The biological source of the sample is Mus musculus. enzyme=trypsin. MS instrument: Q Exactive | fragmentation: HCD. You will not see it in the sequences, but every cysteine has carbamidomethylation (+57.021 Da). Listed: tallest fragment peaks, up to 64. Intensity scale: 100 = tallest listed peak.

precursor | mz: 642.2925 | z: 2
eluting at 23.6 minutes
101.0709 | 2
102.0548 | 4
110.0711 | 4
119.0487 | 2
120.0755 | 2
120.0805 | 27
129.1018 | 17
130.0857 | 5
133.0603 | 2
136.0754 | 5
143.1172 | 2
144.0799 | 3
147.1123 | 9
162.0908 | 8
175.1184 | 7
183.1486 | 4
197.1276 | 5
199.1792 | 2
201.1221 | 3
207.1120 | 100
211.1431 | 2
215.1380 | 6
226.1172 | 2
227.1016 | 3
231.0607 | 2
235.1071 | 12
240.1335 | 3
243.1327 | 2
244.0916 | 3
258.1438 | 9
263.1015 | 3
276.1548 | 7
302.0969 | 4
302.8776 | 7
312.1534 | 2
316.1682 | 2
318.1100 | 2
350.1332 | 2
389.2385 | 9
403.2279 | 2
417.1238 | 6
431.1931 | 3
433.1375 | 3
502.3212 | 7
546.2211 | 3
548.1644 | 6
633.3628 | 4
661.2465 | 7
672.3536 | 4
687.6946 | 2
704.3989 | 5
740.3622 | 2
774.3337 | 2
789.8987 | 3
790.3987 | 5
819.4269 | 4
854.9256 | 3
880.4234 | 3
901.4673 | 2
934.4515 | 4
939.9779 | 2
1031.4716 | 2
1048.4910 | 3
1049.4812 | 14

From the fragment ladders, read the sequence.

From precursor m/z 642.2925 and charge 2+, the neutral mass comes to 1282.570 Da.

Stepping through the y ions from the C-terminus, beginning from water plus a proton (19.018):
y1 147.1123: +128.0945 = K
y2 276.1548: +129.0425 = E
y3 389.2385: +113.0837 = L/I
y4 502.3212: +113.0827 = L/I
y5 633.3628: +131.0416 = M
y6 704.3989: +71.0361 = A
y7 819.4269: +115.0280 = D
y8 934.4515: +115.0246 = D
y9 1049.4812: +115.0297 = perhaps D
MH+ - last y ion: 234.10 = a gap that could be A + Y, or F + S, or H + P

Series: b; read from: N-terminus; start: a proton (1.007):
b2 235.1071: +234.0998 = a gap that could be A + Y, or F + S, or H + P
b3 350.1332: +115.0261 = perhaps D

Sequence with mass gaps: [gap 234.0998][gap 115.0261]DDAMLLEK. Each L may be isoleucine.

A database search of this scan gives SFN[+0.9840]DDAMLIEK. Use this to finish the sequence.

234.0998 = SF (calculated 234.100)
115.0261 = N[+0.9840] (calculated 115.027)
Peptide mass: 1282.575 Da (calculated).

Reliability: 99%
Explained peaks: {"E immonium": 102.0548, "F immonium": 120.0805, "y1-18": 129.1018, "y1-17": 130.0857, "y1": 147.1123, "a2": 207.1120, "int IE-28": 215.1380, "int N[+0.9840]D": 231.0607, "b2": 235.1071, "int IE": 243.1327, "y2-18": 258.1438, "int FN[+0.9840]": 263.1015, "y2": 276.1548, "int DDA": 302.0969, "int AML": 316.1682, "int DAM": 318.1100, "b3": 350.1332, "y3": 389.2385, "int N[+0.9840]DDA": 417.1238, "int DAML": 431.1931, "int DDAM": 433.1375, "y4": 502.3212, "y5": 633.3628, "y6": 704.3989, "y7": 819.4269, "y8": 934.4515, "y9-18": 1031.4716, "y9": 1049.4812}